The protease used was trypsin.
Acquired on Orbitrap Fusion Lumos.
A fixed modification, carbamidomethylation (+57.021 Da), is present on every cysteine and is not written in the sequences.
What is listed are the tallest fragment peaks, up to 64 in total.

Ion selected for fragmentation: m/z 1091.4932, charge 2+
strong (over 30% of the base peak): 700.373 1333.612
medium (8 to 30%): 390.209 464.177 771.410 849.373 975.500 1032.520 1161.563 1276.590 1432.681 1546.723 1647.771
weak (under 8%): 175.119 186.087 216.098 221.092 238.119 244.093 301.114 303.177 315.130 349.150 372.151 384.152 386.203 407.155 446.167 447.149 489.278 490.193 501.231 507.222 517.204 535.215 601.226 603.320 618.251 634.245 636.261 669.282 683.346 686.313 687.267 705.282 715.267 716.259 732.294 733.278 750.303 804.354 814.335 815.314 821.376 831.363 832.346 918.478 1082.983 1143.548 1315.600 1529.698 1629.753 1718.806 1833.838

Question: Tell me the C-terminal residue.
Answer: Arginine, R.

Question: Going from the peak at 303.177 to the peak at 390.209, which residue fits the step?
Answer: A gap of 87.032 fits serine (S), residue mass 87.032.

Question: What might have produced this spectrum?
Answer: YGQDATNVGDEGGFAPNVSGAR
Probability correct: 99%

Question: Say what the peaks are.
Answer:
  1333.612 y14
  700.373 y7
  1032.520 y11
  1546.723 y16
  1161.563 y12
  1432.681 y15
  1647.771 y17
  771.410 y8
  390.209 y4
  1276.590 y13
  975.500 y10
  464.177 b4
  849.373 b8
  918.478 y9
  349.150 b3
  1718.806 y18
  303.177 y3
  832.346 b8-NH3
  175.119 y1
  733.278 b7-NH3
  1833.838 y19
  618.251 b6-H2O
  489.278 y5
  301.114 internal GQD
  636.261 b6
  1315.600 y14-H2O
  831.363 b8-H2O
  535.215 b5
  1143.548 y12-H2O
  683.346 y7-NH3
  1529.698 y16-NH3
  244.093 internal QD
  750.303 b7
  372.151 internal GQDA
  507.222 a5
  221.092 b2
  732.294 b7-H2O
  603.320 y6
  446.167 b4-H2O
  216.098 internal TN
  447.149 b4-NH3
  517.204 b5-H2O
  386.203 internal ATNV
  186.087 internal GQ
  1629.753 y17-H2O
  821.376 a8
  1082.983 parent-NH3++
  315.130 internal QDA

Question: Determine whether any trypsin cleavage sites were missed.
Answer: Zero.

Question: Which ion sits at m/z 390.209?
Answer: Peak at m/z 390.209, assigned y4: the last 4 residues (SGAR), charge 1+.